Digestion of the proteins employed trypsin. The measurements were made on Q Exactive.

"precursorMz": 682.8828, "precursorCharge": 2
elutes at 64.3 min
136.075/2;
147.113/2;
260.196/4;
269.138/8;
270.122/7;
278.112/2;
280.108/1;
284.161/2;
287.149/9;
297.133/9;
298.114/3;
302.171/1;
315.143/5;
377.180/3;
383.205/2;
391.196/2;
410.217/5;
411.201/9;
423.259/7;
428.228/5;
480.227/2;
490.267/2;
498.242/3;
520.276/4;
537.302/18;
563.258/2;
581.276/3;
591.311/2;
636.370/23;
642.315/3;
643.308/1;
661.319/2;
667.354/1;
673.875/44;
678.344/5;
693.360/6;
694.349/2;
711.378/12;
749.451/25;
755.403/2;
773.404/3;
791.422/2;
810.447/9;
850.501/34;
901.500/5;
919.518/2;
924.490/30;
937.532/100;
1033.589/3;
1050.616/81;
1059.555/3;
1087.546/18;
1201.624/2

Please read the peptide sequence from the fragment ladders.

Precursor record: m/z 682.8828 | charge 2+ | neutral mass 1363.751 Da.

Reading from the C-terminal end, the y series starts at water plus a proton (19.018):
y1 147.113: +128.095 = K
y2 260.196: +113.083 = L/I
y3 423.259: +163.063 = Y
y4 537.302: +114.043 = N
y5 636.370: +99.068 = V
y6 749.451: +113.081 = L/I
y7 850.501: +101.050 = T
y8 937.532: +87.031 = S
y9 1050.616: +113.084 = L/I
What is left from the last y ion to MH+: 314.14 = a gap that could be Q + W

The b ions, taken from the N-terminus, build up from a proton (1.007):
b2 315.143: +314.136 = a gap that could be Q + W
b3 428.228: +113.085 = L/I

Reading, N- to C-terminus: [314.136]LSTLVNYLK (unresolved stretches are given as masses). Read L as L or I.

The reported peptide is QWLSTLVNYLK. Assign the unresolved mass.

314.136 Da is QW, whose residues add up to 314.138.
Calculated mass 1363.750 Da; observed 1363.751 Da.

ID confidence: firm, 99%
Explained peaks: [(937.532, "y8"), (1050.616, "y9"), (673.875, "parent-H2O 2+"), (850.501, "y7"), (924.490, "b8-H2O"), (749.451, "y6"), (636.370, "y5"), (537.302, "y4"), (1087.546, "b9-H2O"), (711.378, "b6-H2O"), (810.447, "b7-H2O"), (287.149, "a2"), (297.133, "b2-H2O"), (411.201, "b3-NH3"), (423.259, "y3"), (315.143, "b2"), (428.228, "b3"), (410.217, "b3-H2O"), (520.276, "y4-NH3"), (260.196, "y2"), (1033.589, "y9-NH3"), (298.114, "b2-NH3"), (377.180, "internal VNY"), (1201.624, "b10-NH3"), (391.196, "internal NYL"), (919.518, "y8-H2O"), (147.113, "y1"), (490.267, "internal LVNY"), (284.161, "internal LST-H2O"), (136.075, "Y immonium"), (278.112, "internal NY"), (302.171, "internal LST")]